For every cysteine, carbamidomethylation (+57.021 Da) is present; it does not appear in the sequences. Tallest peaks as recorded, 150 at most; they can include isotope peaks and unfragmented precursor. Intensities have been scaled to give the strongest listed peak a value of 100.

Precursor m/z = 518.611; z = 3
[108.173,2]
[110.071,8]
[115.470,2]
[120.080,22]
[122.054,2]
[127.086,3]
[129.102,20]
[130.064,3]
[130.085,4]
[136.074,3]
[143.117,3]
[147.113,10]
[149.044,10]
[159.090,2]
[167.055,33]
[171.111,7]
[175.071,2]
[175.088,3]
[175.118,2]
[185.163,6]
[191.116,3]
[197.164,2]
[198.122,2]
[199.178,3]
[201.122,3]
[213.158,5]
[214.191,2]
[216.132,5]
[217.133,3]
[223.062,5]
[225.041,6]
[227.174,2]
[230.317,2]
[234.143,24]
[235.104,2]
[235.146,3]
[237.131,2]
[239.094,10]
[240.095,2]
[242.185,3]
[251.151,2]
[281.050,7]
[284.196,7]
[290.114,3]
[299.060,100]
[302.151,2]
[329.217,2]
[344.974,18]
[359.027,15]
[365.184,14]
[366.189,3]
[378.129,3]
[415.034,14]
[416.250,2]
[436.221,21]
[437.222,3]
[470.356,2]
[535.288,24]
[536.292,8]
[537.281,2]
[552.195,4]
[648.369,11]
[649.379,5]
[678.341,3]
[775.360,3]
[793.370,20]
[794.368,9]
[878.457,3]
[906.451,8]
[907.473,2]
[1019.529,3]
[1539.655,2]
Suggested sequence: KISSFDDLLVAMSK
Probability correct: 0.99
PTMs: none; Organism: Nitrospira moscoviensis; Order taken from the database: K1-I2, F5-D6
Fragment ions:
y1 147.113
y2 234.143
y3 365.184
y4 436.221
y5 535.288
y6 648.369
b2 242.185
b3 329.217
b4 416.250
b6 678.341
b7 793.370
b8 906.451
b9 1019.529
y1-H2O 129.102
y1-NH3 130.085
y2-H2O 216.132
b7-H2O 775.360
a2 214.191
a8 878.457
internal LVA 284.196
internal AMS 290.114
internal VAM 302.151
internal FDD 378.129
Imm-F 120.080
y2+i 235.146
y3+i 366.189
y4+i 437.222
y5+i 536.292
b7+i 794.368

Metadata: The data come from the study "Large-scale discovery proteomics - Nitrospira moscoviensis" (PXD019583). Origin (species): Nitrospira moscoviensis. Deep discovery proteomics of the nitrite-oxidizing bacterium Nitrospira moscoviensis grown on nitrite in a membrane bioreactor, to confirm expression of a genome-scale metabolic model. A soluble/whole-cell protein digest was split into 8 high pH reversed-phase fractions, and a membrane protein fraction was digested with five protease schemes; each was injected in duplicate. Sample conditions: run type: fraction series; strain: M-1; genome: NZ_CP011801.1; material: cells; medium: NOB mineral salts medium with nitrite; setting: membrane bioreactor, steady state; extract: soluble protein fraction, high pH reversed-phase fractionated; fraction: high pH fraction 8. The digesting enzyme was trypsin. For these measurements the instrument was Q Exactive.